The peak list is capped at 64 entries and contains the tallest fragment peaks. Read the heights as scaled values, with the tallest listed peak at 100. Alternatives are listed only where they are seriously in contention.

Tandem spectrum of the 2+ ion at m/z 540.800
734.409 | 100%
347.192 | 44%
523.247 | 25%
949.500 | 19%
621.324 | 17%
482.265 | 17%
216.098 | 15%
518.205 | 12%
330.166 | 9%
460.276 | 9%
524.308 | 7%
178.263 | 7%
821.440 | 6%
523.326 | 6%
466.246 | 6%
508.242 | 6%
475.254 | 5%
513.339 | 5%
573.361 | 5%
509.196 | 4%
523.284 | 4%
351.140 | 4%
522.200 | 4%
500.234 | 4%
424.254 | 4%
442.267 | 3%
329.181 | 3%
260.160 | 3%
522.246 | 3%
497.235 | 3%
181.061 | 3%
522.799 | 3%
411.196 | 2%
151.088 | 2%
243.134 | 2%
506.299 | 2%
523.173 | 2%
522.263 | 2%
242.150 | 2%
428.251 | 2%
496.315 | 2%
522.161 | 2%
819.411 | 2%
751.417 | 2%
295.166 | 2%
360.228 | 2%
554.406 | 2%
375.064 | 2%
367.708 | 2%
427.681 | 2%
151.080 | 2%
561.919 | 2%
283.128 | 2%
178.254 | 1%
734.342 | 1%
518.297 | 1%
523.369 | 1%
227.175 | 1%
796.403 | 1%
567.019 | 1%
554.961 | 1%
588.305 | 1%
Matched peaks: 216.098 (SQ internal); 227.175 (LI internal); 242.150 (y2-H2O); 243.134 (y2-NH3); 260.160 (y2); 329.181 (y3-H2O); 330.166 (y3-NH3); 347.192 (y3); 367.708 (b6^2); 442.267 (y4-H2O); 460.276 (y4); 466.246 (b8-H2O^2); 475.254 (b8^2); 508.242 (b4); 573.361 (y5); 621.324 (b5); 734.409 (b6); 821.440 (b7); 949.500 (b8)
Peptide matches:
- KSYELISQL, 0.99
Chemical formula: C49H81N11O16
Matched intensity: 62%
Cleavages seen: 5 of 8
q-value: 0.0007
Protein match: Ras-like protein family member 11B (RASL11B, Q9BPW5)
Residues: 124-132
Stretches of unproven order: K1-E4

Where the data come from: Taxon: Homo sapiens. Experimental condition: material: brain tumor tissue; clinical group: medulloblastoma; extract: HLA class I immunoprecipitation (W6/32). Keep in mind that nobody digested this sample with a protease before measuring it. Mass spectrometer Orbitrap Fusion Lumos, fragmentation CID.